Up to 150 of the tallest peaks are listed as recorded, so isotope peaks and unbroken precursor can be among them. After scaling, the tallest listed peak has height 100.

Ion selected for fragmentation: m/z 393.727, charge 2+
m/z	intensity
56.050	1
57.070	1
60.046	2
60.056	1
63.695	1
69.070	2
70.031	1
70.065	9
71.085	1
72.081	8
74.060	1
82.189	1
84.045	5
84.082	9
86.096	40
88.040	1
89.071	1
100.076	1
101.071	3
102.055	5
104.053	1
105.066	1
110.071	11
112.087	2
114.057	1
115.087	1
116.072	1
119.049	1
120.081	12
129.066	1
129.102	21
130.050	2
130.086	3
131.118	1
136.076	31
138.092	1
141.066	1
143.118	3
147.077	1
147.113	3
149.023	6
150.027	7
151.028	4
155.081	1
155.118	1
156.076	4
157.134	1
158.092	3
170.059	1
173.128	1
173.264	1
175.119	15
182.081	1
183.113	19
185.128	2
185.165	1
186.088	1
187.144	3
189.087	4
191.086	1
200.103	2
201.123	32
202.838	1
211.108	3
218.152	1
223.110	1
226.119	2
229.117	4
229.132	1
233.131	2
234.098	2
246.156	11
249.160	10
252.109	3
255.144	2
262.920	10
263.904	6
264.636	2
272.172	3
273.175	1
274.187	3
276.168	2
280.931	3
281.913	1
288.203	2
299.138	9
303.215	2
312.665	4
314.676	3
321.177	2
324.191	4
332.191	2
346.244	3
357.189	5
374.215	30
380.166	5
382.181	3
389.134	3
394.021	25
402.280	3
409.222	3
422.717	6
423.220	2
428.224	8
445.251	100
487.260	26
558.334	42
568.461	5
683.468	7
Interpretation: DLIAQAR
Confidence: moderate, 70%
Next best: EVIAQAR (very low, 10%); VEIAQAR (very low, 5%); anything else (very low, 15%)
Observed mass: 785.439 Da
Peaks accounted for (best match):
445.25	y4
558.33	y5
86.10	imm(L/I)
201.12	a2
374.22	y3
175.12	y1
246.16	y2
428.22	y4-NH3
84.05	imm(Q-NH3)
357.19	y3-NH3
229.12	b2
324.19	b3-H2O
158.09	y1-NH3
101.07	imm(Q)
211.11	b2-H2O
200.10	internal AQ
185.13	internal IA
112.09	imm(R-NH3)
157.13	internal IA-CO
88.04	a1
229.13	y2-NH3

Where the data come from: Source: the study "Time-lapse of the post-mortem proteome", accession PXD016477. Source organism: Mus musculus. Recorded for this sample: strain: CBB6F1; material: mandible (dentary); genotype: wild type; treatment: post-mortem at 21 °C; time: 24 h post-mortem. Digestion enzyme: trypsin. The instrument was Q Exactive.